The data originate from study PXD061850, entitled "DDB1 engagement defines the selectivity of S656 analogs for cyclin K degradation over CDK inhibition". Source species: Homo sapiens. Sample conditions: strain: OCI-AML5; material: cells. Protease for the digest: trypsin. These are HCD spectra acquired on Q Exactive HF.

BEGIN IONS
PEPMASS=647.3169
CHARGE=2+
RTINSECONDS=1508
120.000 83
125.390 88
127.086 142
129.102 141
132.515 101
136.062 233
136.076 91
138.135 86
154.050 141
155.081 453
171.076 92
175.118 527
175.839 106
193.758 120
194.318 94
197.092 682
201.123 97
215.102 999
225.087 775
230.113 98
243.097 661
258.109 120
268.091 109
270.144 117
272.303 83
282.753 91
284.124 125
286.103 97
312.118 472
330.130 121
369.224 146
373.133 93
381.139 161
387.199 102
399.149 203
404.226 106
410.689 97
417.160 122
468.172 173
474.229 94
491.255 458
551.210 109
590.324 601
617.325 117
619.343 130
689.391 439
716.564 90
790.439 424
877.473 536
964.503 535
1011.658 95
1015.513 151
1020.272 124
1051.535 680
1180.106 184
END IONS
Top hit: [Delta:H(2)C(2)]-DTSSSTVVSTQR
Confidence: probable
Calculated monoisotopic mass: 1292.6208 Da; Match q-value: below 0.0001; Protein: Cytotoxic granule associated RNA binding protein TIA1 (TIA1, P31483); Location: 90-101; Protein's organism: Homo sapiens
Fragment matches: a2 (215.102) | b2-H2O (225.087) | y10 (1051.535) | b2 (243.097) | y5 (590.324) | y8 (877.473) | y9 (964.503) | y1 (175.118) | b3-H2O (312.118) | y4 (491.255) | y6 (689.391) | y7 (790.439) | b4-H2O (399.149) | b4 (417.160) | b3 (330.130) | y3 (404.226) | y3-NH3 (387.199) | int TQ (230.113) | int TV (201.123) | y4-NH3 (474.229)